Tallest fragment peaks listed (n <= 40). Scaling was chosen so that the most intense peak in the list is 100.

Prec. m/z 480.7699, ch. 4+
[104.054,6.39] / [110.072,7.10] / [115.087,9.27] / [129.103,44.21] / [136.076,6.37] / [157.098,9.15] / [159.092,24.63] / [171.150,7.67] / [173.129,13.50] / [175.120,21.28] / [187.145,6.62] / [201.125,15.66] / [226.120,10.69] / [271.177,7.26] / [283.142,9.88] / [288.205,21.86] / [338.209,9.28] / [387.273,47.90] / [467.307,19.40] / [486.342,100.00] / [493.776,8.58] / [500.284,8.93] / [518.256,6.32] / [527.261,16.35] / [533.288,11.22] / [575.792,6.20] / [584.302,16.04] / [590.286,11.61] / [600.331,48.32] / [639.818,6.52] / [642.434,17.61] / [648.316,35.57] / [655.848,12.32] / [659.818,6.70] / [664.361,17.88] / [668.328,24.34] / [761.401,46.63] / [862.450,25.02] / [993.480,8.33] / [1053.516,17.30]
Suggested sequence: GVWSDKAHATPQGVVVLR [0.99]
Modified residues: none
Elemental formula: C86H138N26O24
Monoisotopic mass: 1919.0377 Da
Bond coverage: 9 of 17
From protein: Periplasmic chaperone PpiD (DVU_1065, Q72D64)
Protein positions: 558-575
Neutral mass: 1919.050 Da
Peak identities:
[104.054,6.39] ? / [110.072,7.10] immonium H / [115.087,9.27] ? / [129.103,44.21] a2 / [136.076,6.37] ? / [157.098,9.15] b2 / [159.092,24.63] immonium W / [171.150,7.67] ? / [173.129,13.50] ? / [175.120,21.28] y1 / [187.145,6.62] ? / [201.125,15.66] ? / [226.120,10.69] int. PQ / [271.177,7.26] y2-NH3 / [283.142,9.88] int. PQG / [288.205,21.86] y2 / [338.209,9.28] ? / [387.273,47.90] y3 / [467.307,19.40] ? / [486.342,100.00] y4 / [493.776,8.58] ? / [500.284,8.93] ? / [518.256,6.32] b10-H2O^2 / [527.261,16.35] b10^2 / [533.288,11.22] ? / [575.792,6.20] b11^2 / [584.302,16.04] ? / [590.286,11.61] ? / [600.331,48.32] ? / [639.818,6.52] b12^2 / [642.434,17.61] y6 / [648.316,35.57] ? / [655.848,12.32] ? / [659.818,6.70] b13-NH3^2 / [664.361,17.88] ? / [668.328,24.34] b13^2 / [761.401,46.63] ? / [862.450,25.02] ? / [993.480,8.33] ? / [1053.516,17.30] b10

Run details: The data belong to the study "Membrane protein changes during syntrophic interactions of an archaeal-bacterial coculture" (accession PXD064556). The study covers Nitratidesulfovibrio vulgaris str. Hildenborough and Methanococcus maripaludis S2. Protease: trypsin. Instrument used: Orbitrap Exploris 480. Fragmentation used: HCD.